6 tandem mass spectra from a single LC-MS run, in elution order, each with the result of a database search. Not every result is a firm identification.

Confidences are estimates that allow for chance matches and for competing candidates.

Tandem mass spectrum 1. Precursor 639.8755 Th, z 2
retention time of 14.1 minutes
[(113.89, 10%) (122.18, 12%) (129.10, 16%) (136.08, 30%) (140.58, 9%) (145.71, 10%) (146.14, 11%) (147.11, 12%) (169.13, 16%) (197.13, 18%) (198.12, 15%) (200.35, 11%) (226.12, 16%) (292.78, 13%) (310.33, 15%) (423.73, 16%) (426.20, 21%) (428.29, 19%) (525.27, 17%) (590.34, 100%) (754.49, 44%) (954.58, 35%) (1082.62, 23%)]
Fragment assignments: y(1) +K at 147.11, y(4) +PAL at 428.29, y(7) +PTK at 754.49, y(9) +AQ[+0.9840] at 954.58, y(10) +Q at 1082.62, y(11) 2+ +P at 590.34, b(2) +VP at 197.13, b(5) +QAQ[+0.9840] at 525.27, y(1)-H2O at 129.10, a(2) at 169.13, int PQ-CO at 198.12, int PQ at 226.12, int PQAQ[+0.9840] at 426.20
Peptide matches:
1. VPQAQ[+0.9840]PTKPALK (0.90)
2. VPQ[+0.9840]AQPTKPALK (0.10)
Mass error: +1.6 ppm; Explained intensity: 72%; Bonds covered: 6 of 11; Protein match: Double-stranded RNA-binding protein Staufen homolog 1 (STAU1, O95793); Residues the ladder does not order: A4-Q5, P6-K8, P9-L11

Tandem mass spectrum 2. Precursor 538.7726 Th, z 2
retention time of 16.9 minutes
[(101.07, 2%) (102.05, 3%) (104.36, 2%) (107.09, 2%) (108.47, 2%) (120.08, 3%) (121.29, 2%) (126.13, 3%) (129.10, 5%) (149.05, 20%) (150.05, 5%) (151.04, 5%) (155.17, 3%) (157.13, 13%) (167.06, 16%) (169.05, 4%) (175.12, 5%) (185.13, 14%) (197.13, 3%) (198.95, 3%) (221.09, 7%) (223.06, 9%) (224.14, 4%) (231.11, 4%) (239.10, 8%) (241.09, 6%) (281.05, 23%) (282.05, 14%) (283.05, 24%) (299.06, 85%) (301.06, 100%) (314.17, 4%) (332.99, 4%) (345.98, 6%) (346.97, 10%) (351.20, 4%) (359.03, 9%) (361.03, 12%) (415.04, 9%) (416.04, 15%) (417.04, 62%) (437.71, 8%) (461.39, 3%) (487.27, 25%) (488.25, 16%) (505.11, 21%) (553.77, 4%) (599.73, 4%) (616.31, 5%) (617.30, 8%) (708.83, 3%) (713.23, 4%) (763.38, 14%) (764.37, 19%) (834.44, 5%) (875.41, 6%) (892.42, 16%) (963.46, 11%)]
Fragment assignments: y(1) +R at 175.12, y(4) +PSQ at 487.27, y(5) +E at 616.31, y(6) +F at 763.38, y(7) +Q[+0.9840] at 892.42, y(8) +A at 963.46, b(2) +LA at 185.13, b(3) +Q[+0.9840] at 314.17, y(7)-H2O 2+ at 437.71, a(2) at 157.13, immonium Q at 101.07, immonium E at 102.05, immonium F at 120.08
Peptide matches:
1. LAQ[+0.9840]FEPSQR (0.98)
Mass error: +0.8 ppm; Explained intensity: 17%; Bonds covered: 6 of 8; Protein match: ATP-dependent RNA helicase A (DHX9, Q08211); Residues the ladder does not order: P6-Q8

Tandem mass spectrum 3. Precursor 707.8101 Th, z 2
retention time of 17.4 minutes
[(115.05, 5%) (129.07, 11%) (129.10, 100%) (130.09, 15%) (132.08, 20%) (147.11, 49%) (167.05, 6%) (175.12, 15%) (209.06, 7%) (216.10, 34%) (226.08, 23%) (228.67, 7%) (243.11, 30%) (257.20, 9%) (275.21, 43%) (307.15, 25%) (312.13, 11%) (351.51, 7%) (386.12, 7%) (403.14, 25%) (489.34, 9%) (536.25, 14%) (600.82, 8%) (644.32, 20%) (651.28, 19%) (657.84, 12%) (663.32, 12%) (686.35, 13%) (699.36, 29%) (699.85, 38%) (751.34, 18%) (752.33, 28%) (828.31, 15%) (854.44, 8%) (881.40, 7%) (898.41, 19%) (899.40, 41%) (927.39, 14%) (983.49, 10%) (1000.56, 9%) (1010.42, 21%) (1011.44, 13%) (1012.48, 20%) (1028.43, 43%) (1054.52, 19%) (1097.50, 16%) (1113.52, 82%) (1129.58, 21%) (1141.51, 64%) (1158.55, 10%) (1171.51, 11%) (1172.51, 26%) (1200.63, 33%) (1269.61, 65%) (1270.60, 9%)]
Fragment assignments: y(1) +K at 147.11, y(2) +C[+57.0215] at 307.15, y(4) +TQ at 536.25, y(5) +N[+0.9840] at 651.28, y(6) +T at 752.33, y(7) +F at 899.40, y(8) +L at 1012.48, y(9) +C[+57.0215] at 1172.51, b(2) +NQ at 243.11, b(3) +C[+57.0215] at 403.14, y(1)-H2O at 129.10, y(1)-NH3 at 130.09, y(7)-H2O at 881.40, b(2)-NH3 at 226.08, b(3)-NH3 at 386.12
Peptide matches:
1. NQC[+57.0215]LFTN[+0.9840]TQC[+57.0215]K (0.95)
Mass error: +2.8 ppm; Explained intensity: 35%; Bonds covered: 8 of 10; Protein match: Zinc finger protein 346 (ZNF346, Q9UL40); Residues the ladder does not order: N1-Q2, T8-Q9

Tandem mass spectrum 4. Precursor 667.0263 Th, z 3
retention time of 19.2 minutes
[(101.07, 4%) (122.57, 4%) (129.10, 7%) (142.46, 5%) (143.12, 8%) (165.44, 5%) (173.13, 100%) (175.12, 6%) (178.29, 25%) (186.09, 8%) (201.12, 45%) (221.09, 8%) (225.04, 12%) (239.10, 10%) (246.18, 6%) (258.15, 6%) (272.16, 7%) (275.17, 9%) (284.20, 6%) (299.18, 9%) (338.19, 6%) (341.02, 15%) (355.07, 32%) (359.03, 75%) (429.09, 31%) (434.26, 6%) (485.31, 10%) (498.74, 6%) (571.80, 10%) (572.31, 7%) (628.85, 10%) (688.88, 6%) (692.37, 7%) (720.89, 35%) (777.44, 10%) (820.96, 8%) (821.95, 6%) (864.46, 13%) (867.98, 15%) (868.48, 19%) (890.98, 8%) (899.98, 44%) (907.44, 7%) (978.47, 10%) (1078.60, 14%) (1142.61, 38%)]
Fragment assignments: y(2) +QK at 275.17, y(4) +PI at 485.31, y(9) at 1142.61, y(9) 2+ at 571.80, y(11) 2+ +QI at 692.37, y(12) 2+ +G at 720.89, y(13) 2+ +L at 777.44, y(14) 2+ +S at 820.96, y(15) 2+ +S at 864.46, y(16) 2+ +A at 899.98, b(2) +TV at 201.12, b(3) +A at 272.16, y(1)-H2O at 129.10, y(2)-NH3 at 258.15, y(16)-CH4SO 2+ at 867.98, y(16)-H2O 2+ at 890.98, a(2) at 173.13, int GQ at 186.09, immonium Q at 101.07, y(16)-CH4SO 2+ isotope at 868.48
Peptide matches:
1. TVASSLGQIPM[+15.9949]QRQ[+0.9840]PIQK (0.45)
2. TVASSLGQIPM[+15.9949]Q[+0.9840]RQPIQK (0.45)
Protein match: Zinc finger protein 346 (ZNF346, Q9UL40)

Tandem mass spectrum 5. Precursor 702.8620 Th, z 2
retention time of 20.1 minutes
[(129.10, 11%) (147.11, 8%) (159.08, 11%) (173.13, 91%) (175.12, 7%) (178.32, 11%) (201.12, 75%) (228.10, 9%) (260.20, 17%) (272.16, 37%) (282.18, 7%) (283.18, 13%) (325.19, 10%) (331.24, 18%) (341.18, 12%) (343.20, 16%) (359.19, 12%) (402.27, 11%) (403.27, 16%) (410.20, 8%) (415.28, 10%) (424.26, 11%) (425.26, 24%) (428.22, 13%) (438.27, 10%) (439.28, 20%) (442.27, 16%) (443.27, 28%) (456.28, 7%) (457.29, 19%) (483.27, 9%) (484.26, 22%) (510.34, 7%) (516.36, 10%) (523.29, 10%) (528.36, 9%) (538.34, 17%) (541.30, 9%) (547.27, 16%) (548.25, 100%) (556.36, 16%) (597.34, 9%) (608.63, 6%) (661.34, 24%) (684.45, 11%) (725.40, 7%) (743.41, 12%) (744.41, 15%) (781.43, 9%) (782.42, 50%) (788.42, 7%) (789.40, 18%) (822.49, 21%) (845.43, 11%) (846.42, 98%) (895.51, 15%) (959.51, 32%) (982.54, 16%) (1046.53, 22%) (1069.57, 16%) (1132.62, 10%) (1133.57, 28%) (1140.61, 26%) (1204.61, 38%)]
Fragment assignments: y(1) +R at 175.12, y(4) +PM[+15.9949]Q[+0.9840] at 548.25, y(5) +I at 661.34, y(6) +Q at 789.40, y(7) +G at 846.42, y(8) +L at 959.51, y(9) +S at 1046.53, y(10) +S at 1133.57, y(11) +A at 1204.61, b(2) +TV at 201.12, b(3) +A at 272.16, b(4) +S at 359.19, y(4)-CH4SO at 484.26, y(5)-CH4SO at 597.34, y(6)-CH4SO at 725.40, y(7)-CH4SO at 782.42, y(8)-CH4SO at 895.51, y(9)-CH4SO at 982.54, y(10)-CH4SO at 1069.57, y(11)-CH4SO at 1140.61, b(4)-H2O at 341.18, b(5)-H2O at 428.22, b(6)-H2O at 541.30, a(2) at 173.13, int AS at 159.08
Peptide matches:
1. TVASSLGQIPM[+15.9949]Q[+0.9840]R (0.95)
Mass error: +1.1 ppm; Explained intensity: 61%; Bonds covered: 9 of 12; Protein match: Zinc finger protein 346 (ZNF346, Q9UL40); Residues the ladder does not order: T1-V2, P10-Q12

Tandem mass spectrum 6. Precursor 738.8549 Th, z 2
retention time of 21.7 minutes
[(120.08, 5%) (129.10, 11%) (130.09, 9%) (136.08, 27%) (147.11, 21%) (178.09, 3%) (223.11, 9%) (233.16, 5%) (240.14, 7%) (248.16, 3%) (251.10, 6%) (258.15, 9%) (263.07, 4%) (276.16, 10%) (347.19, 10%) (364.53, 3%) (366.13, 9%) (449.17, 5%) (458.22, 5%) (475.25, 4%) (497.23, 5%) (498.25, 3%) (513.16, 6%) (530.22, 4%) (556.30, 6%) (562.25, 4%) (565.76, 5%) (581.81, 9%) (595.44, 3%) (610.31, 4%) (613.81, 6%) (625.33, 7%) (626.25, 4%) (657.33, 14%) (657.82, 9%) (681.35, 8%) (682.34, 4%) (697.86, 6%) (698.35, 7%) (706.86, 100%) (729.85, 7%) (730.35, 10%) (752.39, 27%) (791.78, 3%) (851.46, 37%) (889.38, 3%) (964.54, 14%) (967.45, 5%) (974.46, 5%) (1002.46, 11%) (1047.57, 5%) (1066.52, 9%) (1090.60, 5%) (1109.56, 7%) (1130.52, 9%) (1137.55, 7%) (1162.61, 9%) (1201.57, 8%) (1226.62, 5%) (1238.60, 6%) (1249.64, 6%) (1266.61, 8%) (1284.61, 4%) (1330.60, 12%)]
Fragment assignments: none made
Peptide matches: no confident match

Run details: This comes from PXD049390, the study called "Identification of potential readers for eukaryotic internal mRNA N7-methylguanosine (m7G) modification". Sample source (organism): Homo sapiens. The sample: strain: HepG2; material: cell lysate; extract: biotinylated RNA probe streptavidin pull-down; fraction: gel band 06. Peptides were produced with trypsin as the protease. MS used: Orbitrap Fusion Lumos.